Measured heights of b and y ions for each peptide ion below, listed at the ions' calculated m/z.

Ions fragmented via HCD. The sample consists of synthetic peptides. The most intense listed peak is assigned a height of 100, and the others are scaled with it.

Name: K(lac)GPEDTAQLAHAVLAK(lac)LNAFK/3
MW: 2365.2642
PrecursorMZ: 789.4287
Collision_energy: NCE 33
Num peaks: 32
147.113 52 y_1
183.113 21 y_3++
240.134 14 y_4++
258.145 100 b_2
294.181 53 y_2
355.198 19 b_3
365.218 35 y_3
479.261 48 y_4
484.240 32 b_4
592.345 45 y_5
599.267 15 b_5
642.377 40 y_11++
646.318 29 b_12++
700.315 11 b_6
734.438 21 y_13++
752.394 15 b_14++
792.461 38 y_6
833.986 17 y_15++
863.499 65 y_7
884.509 50 y_16++
899.411 16 b_8
942.023 53 y_17++
976.583 85 y_8
1055.071 62 y_19++
1075.651 81 y_9
1083.581 75 y_20++
1146.688 77 y_10
1283.747 74 y_11
1354.784 46 y_12
1390.696 17 b_13
1467.868 22 y_13
1574.817 17 b_15

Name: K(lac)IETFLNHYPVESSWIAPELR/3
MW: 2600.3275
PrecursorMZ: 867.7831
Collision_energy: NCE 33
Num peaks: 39
175.119 18 y_1
257.653 2 y_4++
288.203 22 y_2
314.207 22 b_2
417.246 2 y_3
443.250 10 b_3
514.298 27 y_4
528.280 7 b_8++
544.298 2 b_4
585.336 48 y_5
609.811 4 b_9++
658.338 2 b_10++
691.366 4 b_5
698.420 43 y_6
707.872 2 b_11++
772.393 3 b_12++
773.899 2 y_13++
804.450 3 b_6
842.428 6 y_14++
859.425 10 b_14++
884.499 21 y_7
899.450 2 y_15++
918.493 6 b_7
971.531 15 y_8
1029.526 1 y_17++
1055.552 9 b_8
1058.563 27 y_9
1080.050 3 y_18++
1144.571 13 y_19++
1187.605 21 y_10
1201.113 3 y_20++
1218.615 14 b_9
1286.674 7 y_11
1383.727 100 y_12
1414.737 3 b_11
1546.790 17 y_13
1683.849 4 y_14
1717.843 2 b_14
1797.892 2 y_15

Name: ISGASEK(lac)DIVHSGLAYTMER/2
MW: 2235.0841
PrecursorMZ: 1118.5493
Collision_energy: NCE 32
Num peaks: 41
175.119 22 y_1
201.123 3 b_2
258.145 3 b_3
304.162 8 y_2
329.182 6 b_4
416.214 2 b_5
435.202 9 y_3
536.250 30 y_4
545.257 11 b_6
688.853 2 y_12++
699.313 20 y_5
745.373 9 b_7
746.367 3 y_13++
770.350 18 y_6
846.425 16 y_14++
860.400 36 b_8
883.434 3 y_7
910.946 12 y_15++
940.456 32 y_8
954.462 14 y_16++
973.484 25 b_9
989.981 13 y_17++
1018.491 28 y_18++
1027.488 65 y_9
1031.494 2 b_19++
1062.007 13 y_19++
1072.552 16 b_10
1164.547 100 y_10
1209.611 22 b_11
1263.615 52 y_11
1296.643 12 b_12
1353.664 4 b_13
1376.699 18 y_12
1466.749 8 b_14
1491.726 22 y_13
1537.786 10 b_15
1691.842 9 y_14
1700.849 7 b_16
1801.897 1 b_17
1907.917 4 y_16
1932.937 2 b_18

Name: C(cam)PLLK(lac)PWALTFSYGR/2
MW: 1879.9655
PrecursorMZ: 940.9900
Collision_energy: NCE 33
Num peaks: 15
175.119 3 y_1
232.140 1 y_2
395.204 1 y_3
482.236 2 y_4
599.306 1 y_10++
629.304 2 y_5
699.364 1 y_11++
730.352 4 y_6
843.436 4 y_7
914.473 5 y_8
1100.552 5 y_9
1197.605 100 y_10
1397.721 24 y_11
1510.805 9 y_12
1623.889 2 y_13

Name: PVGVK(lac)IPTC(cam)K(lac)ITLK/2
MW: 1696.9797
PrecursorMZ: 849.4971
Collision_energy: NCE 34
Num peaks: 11
147.113 23 y_1
197.128 44 b_2
254.150 81 b_3
260.197 10 y_2
353.218 61 b_4
361.245 19 y_3
474.329 12 y_4
553.334 100 b_5
666.419 50 b_6
674.445 6 y_5
1501.866 6 y_12

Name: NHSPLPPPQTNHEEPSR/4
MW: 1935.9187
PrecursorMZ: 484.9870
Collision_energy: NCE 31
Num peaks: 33
175.119 69 y_1
218.601 3 b_4++
252.109 49 b_2
262.151 3 y_2
275.143 1 b_5++
290.135 1 y_7+++
323.669 11 b_6++
339.141 35 b_3
359.204 22 y_3
372.195 8 b_7++
398.855 5 y_10+++
420.722 1 b_8++
431.206 30 y_11+++
434.699 2 y_7++
436.194 23 b_4
463.557 30 y_12+++
488.246 14 y_4
501.251 1 y_13+++
535.275 9 b_10++
549.278 100 b_5
588.276 1 b_16+++
597.779 74 y_10++
617.289 15 y_5
646.305 77 y_11++
694.831 17 y_12++
751.373 2 y_13++
754.348 4 y_6
838.395 1 b_15++
868.391 2 y_7
969.438 13 y_8
1097.497 1 y_9
1194.550 6 y_10
1291.603 1 y_11

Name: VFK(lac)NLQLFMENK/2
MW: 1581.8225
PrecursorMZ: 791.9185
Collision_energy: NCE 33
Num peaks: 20
147.113 15 y_1
247.144 26 b_2
261.156 67 y_2
390.198 36 y_3
391.199 4 y_6++
447.260 63 b_3
458.269 5 b_7++
521.239 78 y_4
561.303 10 b_4
668.307 86 y_5
668.850 3 y_10++
674.387 13 b_5
781.391 70 y_6
802.446 14 b_6
909.450 48 y_7
915.530 4 b_7
1022.534 58 y_8
1136.577 100 y_9
1322.681 4 b_10
1336.693 53 y_10

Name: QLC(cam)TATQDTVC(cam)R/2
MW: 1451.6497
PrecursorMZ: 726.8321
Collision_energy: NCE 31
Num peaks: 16
175.119 43 y_1
242.150 37 b_2
335.150 21 y_2
402.181 13 b_3
434.218 12 y_3
440.203 10 y_7++
535.266 51 y_4
574.265 2 b_5
606.261 6 y_10++
650.293 37 y_5
778.351 45 y_6
879.399 81 y_7
950.436 79 y_8
1051.484 57 y_9
1211.514 100 y_10
1324.598 1 y_11